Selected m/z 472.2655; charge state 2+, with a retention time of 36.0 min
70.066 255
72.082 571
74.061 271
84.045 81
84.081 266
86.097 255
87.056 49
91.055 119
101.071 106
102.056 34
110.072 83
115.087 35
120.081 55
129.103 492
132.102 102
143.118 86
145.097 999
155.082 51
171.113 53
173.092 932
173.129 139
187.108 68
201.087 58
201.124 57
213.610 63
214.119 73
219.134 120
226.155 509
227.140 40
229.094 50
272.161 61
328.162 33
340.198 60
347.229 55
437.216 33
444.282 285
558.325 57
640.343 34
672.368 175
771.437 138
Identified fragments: {"132.102": "y_1+ +L", "219.134": "y_2+ +S", "347.229": "y_3+ +K", "444.282": "y_4+ +P", "558.325": "y_5+ +N", "672.368": "y_6+ +N", "771.437": "y_7+ +V", "173.092": "b_2+ +TA", "272.161": "b_3+ +V", "201.124": "y_2-H2O+", "155.082": "b_2-H2O+", "74.061": "a_1+", "145.097": "a_2+", "143.118": "AV-CO internal", "171.113": "AV internal", "214.119": "VN internal", "226.155": "PK internal", "229.094": "NN internal", "328.162": "VNN internal", "340.198": "NPK internal", "70.066": "P immonium", "72.082": "V immonium", "84.081": "K-NH3 immonium", "86.097": "L/I immonium", "87.056": "N immonium"}
Sequences that fit: {"TAVNNPKSL": 0.99}
PTMs: none; Molecular formula: C40H70N12O14; Monoisotopic mass: 942.5134 Da; Error: +3.2 ppm; Bonds covered: 7 of 8; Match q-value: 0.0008; Species: Homo sapiens; Precursor neutral mass: 942.516 Da; Residues the ladder does not order: T1-A2

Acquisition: Taxon: Homo sapiens. Recorded for this sample: strain: HAP1; material: cultured cells; extract: HLA class I immunopeptides (W6/32 immunoprecipitation). The peptides went into the measurement without being digested by a protease. Tandem mass spectra were obtained on Q Exactive HF by means of HCD fragmentation.